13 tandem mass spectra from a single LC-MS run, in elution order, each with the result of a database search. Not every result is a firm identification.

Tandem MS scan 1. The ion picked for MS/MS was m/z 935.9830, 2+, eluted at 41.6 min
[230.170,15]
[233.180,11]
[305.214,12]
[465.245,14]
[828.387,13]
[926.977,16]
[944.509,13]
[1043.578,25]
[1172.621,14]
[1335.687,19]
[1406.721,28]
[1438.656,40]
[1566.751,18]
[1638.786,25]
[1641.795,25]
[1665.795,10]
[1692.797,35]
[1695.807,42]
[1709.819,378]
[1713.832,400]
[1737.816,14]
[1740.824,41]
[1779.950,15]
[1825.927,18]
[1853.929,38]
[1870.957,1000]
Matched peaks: none made
Hits: unidentified

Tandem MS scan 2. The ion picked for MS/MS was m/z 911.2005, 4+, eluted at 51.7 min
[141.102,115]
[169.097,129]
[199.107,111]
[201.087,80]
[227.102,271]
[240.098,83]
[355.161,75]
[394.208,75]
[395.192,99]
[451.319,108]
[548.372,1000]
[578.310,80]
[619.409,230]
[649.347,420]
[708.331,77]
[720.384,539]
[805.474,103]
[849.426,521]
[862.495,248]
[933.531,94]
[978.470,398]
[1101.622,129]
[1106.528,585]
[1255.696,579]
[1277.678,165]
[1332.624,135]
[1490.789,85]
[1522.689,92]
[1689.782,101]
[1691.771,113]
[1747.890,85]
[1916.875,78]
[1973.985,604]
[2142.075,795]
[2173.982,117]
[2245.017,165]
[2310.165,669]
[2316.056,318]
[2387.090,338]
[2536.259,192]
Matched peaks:
451.319,y1
548.372,y2
619.409,y3
805.474,y5
862.495,y6
933.531,y7
1101.622,y9
1255.696,y11
1747.890,y16
1973.985,y18
2142.075,y20
2310.165,y22
2536.259,y24
578.310,b3
649.347,b4
720.384,b5
849.426,b6
978.470,b7
1106.528,b8
1332.624,b10
2173.982,b18
2245.017,b19
2316.056,b20
2387.090,b21
141.102,int(PA-CO)
169.097,int(PA)
199.107,int(PE-CO)
201.087,int(AE)
227.102,int(PE)
355.161,int(EQP)
394.208,int(PGPAA)
395.192,int(PEPA)
Hits:
#1 [TMTpro]-SEGAAEEQPEPAPAPEQEAAAPGPAAGGEAPK[TMTpro] with a sodium ion in place of a proton (+21.982 Da); the site is not settled - fairly high, 90%

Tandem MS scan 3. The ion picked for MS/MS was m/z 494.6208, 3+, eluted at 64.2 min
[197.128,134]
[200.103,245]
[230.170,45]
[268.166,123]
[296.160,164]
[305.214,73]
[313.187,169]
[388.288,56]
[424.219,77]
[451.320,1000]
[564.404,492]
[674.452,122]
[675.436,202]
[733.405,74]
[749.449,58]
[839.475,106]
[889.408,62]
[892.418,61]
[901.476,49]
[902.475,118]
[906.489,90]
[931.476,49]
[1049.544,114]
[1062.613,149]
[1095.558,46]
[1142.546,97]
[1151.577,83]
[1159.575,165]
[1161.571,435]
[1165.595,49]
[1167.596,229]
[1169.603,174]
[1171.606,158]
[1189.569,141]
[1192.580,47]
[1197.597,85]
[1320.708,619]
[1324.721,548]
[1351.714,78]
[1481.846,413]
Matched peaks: none made
Hits: unassigned

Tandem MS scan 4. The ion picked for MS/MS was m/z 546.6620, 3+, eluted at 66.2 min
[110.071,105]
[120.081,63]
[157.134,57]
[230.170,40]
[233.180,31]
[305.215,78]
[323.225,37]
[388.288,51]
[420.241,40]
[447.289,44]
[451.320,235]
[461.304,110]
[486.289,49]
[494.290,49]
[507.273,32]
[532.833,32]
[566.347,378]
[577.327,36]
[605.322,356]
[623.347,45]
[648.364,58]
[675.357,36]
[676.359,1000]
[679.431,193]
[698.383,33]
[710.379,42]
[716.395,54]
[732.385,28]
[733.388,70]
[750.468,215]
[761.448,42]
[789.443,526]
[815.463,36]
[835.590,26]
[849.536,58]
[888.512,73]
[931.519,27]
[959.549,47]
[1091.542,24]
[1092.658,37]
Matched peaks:
451.320,y1
566.347,y2
679.431,y3
750.468,y4
849.536,y5
420.241,b1
605.322,b3
676.359,b4
789.443,b5
888.512,b6
959.549,b7
577.327,a3
648.364,a4
761.448,a5
305.215,tag ion
Hits:
#1 [TMTpro]-N[Deamidated]GQALVALDK[TMTpro] - high, 99%

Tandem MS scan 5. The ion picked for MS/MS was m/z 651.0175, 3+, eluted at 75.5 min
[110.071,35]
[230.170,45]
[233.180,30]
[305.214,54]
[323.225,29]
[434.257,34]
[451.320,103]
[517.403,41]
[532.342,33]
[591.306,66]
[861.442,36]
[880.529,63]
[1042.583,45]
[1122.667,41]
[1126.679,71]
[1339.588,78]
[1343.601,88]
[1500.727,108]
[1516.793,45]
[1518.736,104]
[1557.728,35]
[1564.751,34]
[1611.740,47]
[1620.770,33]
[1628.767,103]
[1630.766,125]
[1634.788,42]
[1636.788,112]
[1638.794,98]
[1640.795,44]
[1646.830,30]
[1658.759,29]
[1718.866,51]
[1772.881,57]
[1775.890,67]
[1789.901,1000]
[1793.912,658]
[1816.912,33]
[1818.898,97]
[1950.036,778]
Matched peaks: none made
Hits: no reliable match

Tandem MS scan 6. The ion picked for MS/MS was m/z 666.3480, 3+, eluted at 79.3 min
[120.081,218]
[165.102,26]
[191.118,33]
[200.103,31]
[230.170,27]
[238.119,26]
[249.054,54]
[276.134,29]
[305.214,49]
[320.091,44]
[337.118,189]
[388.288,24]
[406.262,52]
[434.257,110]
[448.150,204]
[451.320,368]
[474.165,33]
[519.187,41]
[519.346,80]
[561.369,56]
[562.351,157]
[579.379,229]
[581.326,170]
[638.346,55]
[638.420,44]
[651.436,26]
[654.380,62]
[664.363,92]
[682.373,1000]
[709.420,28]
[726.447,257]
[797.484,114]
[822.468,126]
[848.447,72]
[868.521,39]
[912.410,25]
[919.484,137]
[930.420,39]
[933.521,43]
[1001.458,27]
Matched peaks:
451.320,y1
579.379,y2
726.447,y3
797.484,y4
868.521,y5
434.257,b1
581.326,b2
682.373,b3
930.420,b5
1001.458,b6
561.369,y2-H2O
562.351,y2-NH3
709.420,y3-NH3
664.363,b3-H2O
912.410,b5-H2O
406.262,a1
654.380,a3
200.103,int(AQ)
249.054,int(PC[Trioxidation])
276.134,int(FQ)
320.091,int(PC[Trioxidation]A)
448.150,int(PC[Trioxidation]AQ)
519.187,int(PC[Trioxidation]AQA)
120.081,Imm-F
305.214,tag ion
Hits:
#1 [TMTpro]-EFTPC[Trioxidation]AQAAFQK[TMTpro] - fairly high, 90%

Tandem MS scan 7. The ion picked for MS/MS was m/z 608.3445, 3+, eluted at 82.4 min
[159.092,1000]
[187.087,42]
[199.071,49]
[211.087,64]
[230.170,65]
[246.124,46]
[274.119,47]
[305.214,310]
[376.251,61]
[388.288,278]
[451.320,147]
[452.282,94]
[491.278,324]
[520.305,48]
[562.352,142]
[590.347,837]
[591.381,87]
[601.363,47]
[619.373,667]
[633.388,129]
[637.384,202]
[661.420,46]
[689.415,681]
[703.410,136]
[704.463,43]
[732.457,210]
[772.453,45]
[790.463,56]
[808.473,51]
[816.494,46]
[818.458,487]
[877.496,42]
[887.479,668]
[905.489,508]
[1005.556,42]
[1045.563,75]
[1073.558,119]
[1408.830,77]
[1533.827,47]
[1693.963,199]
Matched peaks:
451.320,y1
562.352,y2
619.373,y3
732.457,y4
376.251,b1
491.278,b2
590.347,b3
689.415,b4
818.458,b5
905.489,b6
601.363,y3-H2O
887.479,b6-H2O
1073.558,b7-H2O
661.420,a4
790.463,a5
877.496,a6
246.124,int(SW-CO)
274.119,int(SW)
159.092,Imm-W
305.214,tag ion
Hits:
#1 [TMTpro]-ADVVESWIGE[Dehydrated]K[TMTpro] - fairly high, 90%

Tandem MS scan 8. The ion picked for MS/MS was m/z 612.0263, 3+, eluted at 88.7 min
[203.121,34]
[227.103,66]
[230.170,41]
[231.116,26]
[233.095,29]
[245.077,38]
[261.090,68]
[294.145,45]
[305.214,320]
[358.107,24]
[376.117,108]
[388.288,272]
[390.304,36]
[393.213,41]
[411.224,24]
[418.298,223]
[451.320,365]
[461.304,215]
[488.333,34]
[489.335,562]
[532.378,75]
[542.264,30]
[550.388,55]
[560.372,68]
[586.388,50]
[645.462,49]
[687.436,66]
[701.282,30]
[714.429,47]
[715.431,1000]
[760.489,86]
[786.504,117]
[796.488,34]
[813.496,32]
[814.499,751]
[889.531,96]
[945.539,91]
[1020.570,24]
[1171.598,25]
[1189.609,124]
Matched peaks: none made
Hits: none found

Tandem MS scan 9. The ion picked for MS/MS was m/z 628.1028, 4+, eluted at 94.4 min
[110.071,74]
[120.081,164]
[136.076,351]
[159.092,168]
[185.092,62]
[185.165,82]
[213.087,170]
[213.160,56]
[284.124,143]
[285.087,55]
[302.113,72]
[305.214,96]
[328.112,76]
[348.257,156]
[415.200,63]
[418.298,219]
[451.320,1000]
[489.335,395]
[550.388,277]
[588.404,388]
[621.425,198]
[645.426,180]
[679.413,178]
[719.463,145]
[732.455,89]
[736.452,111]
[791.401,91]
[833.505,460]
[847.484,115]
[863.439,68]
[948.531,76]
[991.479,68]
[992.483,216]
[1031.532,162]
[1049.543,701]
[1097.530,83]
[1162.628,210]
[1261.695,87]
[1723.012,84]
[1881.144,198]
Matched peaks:
451.320,y1
550.388,y2
621.425,y3
736.452,y4
833.505,y5
948.531,y6
418.298,b1
489.335,b2
588.404,b3
645.426,b4
732.455,b5
847.484,b6
1049.543,b8
1162.628,b9
1261.695,b10
1031.532,b8-H2O
185.092,int(DP-CO)
185.165,int(LV-CO)
213.087,int(DP)
213.160,int(LV)
284.124,int(PDA)
302.113,int(WD)
328.112,int(DPD)
415.200,int(IWD)
159.092,Imm-W
305.214,tag ion
Hits:
#1 [TMTpro]-IAVGSDSDLVIWDPDAVK[TMTpro] isolated at M+1 - high, 99%

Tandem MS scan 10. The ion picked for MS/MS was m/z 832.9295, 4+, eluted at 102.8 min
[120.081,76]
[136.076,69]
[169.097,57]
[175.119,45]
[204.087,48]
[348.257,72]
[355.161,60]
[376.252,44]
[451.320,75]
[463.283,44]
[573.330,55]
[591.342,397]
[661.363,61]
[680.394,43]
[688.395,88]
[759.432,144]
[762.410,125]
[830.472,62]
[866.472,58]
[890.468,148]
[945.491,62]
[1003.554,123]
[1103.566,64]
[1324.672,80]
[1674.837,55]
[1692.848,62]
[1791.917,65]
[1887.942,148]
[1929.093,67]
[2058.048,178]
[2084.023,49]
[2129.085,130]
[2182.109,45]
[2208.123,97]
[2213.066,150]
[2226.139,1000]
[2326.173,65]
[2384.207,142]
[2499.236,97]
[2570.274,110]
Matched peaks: none made
Hits: unassigned

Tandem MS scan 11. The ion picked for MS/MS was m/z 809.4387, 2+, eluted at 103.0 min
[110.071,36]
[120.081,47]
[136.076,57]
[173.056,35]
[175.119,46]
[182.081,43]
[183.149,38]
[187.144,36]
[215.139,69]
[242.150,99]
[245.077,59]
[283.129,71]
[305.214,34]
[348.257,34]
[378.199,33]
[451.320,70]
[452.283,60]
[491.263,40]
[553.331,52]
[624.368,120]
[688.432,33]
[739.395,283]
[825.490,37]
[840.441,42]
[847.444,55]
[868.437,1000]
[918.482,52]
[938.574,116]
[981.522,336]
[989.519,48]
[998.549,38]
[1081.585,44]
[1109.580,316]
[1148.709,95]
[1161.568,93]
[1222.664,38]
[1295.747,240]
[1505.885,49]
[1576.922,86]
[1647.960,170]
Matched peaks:
182.081,y1
283.129,y2
452.283,b1
553.331,b2
624.368,b3
739.395,b4
868.437,b5
981.522,b6
1109.580,b7
1222.664,b8
378.199,y3-H2O
840.441,a5
1081.585,a7
187.144,int(LT-CO)
215.139,int(LT)
242.150,int(LQ)
245.077,int(DE)
120.081,Imm-F
136.076,Imm-Y
305.214,tag ion
Hits:
#1 [TMTpro]-FTADELQILTY - low, 50%
#2 [TMTpro]-FTADELQLLTY - low, 50%
These differ only by I and L, which have the same mass.

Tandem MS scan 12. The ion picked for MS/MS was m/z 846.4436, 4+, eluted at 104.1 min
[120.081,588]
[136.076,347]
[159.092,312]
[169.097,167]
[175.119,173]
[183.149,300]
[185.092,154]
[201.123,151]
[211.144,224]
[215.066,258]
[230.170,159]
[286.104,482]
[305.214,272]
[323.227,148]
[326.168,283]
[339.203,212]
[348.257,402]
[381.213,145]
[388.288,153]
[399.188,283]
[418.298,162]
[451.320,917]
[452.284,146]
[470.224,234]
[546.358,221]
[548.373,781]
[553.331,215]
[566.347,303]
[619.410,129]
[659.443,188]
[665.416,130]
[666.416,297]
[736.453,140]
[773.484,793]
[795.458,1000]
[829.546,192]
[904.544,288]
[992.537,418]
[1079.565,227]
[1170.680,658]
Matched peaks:
451.320,y1
992.537,y6
1079.565,y7
452.284,b1
553.331,b2
666.416,b3
795.458,b4
120.081,Imm-F
159.092,Imm-W
305.214,tag ion
Hits:
#1 [TMTpro]-FTLEPEDQGPLDIEWLISPSDNQK[TMTpro] isolated at M+3 - low, 55%
#2 [TMTpro]-FTLEPEDQ[Deamidated]GPLDIEWLISPSDNQK[TMTpro] isolated at M+2 - very low, 35%
A deamidated peptide is hard to tell from a heavier isotope of the unmodified one.

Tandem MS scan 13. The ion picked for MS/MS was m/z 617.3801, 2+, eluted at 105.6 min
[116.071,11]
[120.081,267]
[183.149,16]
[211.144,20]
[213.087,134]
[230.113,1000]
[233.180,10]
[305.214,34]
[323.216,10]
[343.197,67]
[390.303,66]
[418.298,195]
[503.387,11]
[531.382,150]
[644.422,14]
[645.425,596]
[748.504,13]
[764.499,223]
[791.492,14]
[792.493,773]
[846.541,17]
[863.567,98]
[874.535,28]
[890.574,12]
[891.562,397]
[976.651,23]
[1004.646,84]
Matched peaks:
230.113,y2
343.197,y3
418.298,b1
531.382,b2
645.425,b3
792.493,b4
891.562,b5
1004.646,b6
213.087,y2-NH3
874.535,b5-NH3
390.303,a1
503.387,a2
764.499,a4
863.567,a5
976.651,a6
183.149,int(LP-CO)
211.144,int(LP)
120.081,Imm-F
305.214,tag ion
Hits:
#1 [TMTpro]-LLNFVLPN - high, 99%

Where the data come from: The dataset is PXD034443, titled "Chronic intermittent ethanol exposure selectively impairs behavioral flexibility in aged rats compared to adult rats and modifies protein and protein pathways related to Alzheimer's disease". Taxonomy: Rattus norvegicus. Experimental condition: material: hippocampus; time: aged (70 weeks old at start); tmt mix: ethanol gavage and water gavage rats; fraction: 1. enzyme=trypsin. MS instrument: Q Exactive HF.